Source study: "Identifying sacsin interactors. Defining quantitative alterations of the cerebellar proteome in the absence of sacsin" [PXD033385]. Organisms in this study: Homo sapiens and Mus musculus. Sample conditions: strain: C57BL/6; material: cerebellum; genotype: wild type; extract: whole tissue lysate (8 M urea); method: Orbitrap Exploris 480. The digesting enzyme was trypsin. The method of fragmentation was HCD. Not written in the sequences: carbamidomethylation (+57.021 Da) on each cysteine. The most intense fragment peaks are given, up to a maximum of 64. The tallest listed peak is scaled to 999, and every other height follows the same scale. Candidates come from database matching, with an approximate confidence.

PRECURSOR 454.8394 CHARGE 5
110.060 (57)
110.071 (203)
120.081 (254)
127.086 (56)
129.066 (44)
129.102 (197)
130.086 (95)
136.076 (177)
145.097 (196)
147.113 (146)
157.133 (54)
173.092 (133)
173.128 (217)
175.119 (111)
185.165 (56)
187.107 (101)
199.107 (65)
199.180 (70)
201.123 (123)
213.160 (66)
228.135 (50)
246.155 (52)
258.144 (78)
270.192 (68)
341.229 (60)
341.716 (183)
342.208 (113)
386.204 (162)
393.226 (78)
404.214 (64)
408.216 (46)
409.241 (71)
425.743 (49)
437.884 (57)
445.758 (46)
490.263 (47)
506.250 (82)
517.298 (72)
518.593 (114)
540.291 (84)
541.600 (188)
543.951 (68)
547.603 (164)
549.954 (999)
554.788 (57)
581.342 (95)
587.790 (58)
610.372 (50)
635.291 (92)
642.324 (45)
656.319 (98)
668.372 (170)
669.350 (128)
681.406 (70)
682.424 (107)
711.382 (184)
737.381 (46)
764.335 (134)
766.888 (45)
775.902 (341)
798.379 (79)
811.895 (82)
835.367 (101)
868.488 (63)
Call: RLAEAEMHVHHLESLLEQK - near certain
PTMs: none
Elemental formula: C98H160N30O30S
Calculated mass: 2269.1637 Da
Precursor error: -1.4 ppm
Intensity explained: 25%
Backbone bonds with an ion: 9 of 18
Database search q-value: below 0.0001
Order not shown by the fragments: R1-L2, E4-H10, L12-E13, E17-Q18
Marked peaks:
ion	m/z
imm H	110.071
b2-NH3++	127.086
y1-H2O+	129.102
y1-NH3+	130.086
y1+	147.113
y2-NH3+	258.144
b2+	270.192
b3+	341.229
y3-H2O+	386.204
y3+	404.214
b11+++	437.884
y4+	517.298
b13+++	518.593
y9-NH3++	540.291
b14+++	547.603
b10++	587.790
b11++	656.319
b14-H2O++	811.895